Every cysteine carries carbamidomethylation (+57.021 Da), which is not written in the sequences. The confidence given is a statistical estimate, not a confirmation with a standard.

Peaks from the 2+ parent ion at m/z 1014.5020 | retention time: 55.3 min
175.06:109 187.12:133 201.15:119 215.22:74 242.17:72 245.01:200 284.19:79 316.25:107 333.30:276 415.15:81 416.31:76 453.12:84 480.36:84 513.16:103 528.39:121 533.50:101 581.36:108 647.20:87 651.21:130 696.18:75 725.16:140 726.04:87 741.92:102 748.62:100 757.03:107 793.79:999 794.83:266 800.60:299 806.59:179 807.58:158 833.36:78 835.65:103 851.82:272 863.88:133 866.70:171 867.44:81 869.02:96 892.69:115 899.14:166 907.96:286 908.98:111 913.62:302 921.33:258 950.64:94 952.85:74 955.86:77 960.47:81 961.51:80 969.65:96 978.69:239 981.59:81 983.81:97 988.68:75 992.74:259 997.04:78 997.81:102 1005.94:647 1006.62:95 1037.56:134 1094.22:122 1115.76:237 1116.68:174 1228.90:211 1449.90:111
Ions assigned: 175.06 = y1 | 333.30 = y3 | 533.50 = y5 | 806.59 = y7 | 978.69 = y9 | 1115.76 = y10 | 1228.90 = y11 | 725.16 = y13^2 | 793.79 = y14^2 | 800.60 = b7 | 913.62 = b8 | 316.25 = y3-17 | 187.12 = a2 | 1005.94 = prec-18^2 | 1116.68 = y10 isotope
Sequences that fit:
1) TLLDHGYLHGDCLTVTGR: confident
Formula: C87H138N26O28S | Monoisotopic mass: 2026.9895 Da | Precursor mass error: -0.0 ppm | Matched intensity: 42% | Bonds covered: 9 of 17 | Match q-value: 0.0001 | Species: Methylorubrum extorquens | Neutral mass: 2026.989 Da | Order not shown by the fragments: T1-D4, G6-Y7, G10-D11, C12-L13, T14-V15, T16-G17

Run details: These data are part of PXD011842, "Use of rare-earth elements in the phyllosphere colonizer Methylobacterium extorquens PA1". The sample is from Methylorubrum extorquens PA1. Conditions of this sample: strain: PA1; material: bacterial cells. The digestion used trypsin. Run on Orbitrap Fusion, fragmented with HCD. Fragments were measured at unit resolution, so match them within 0.5 m/z.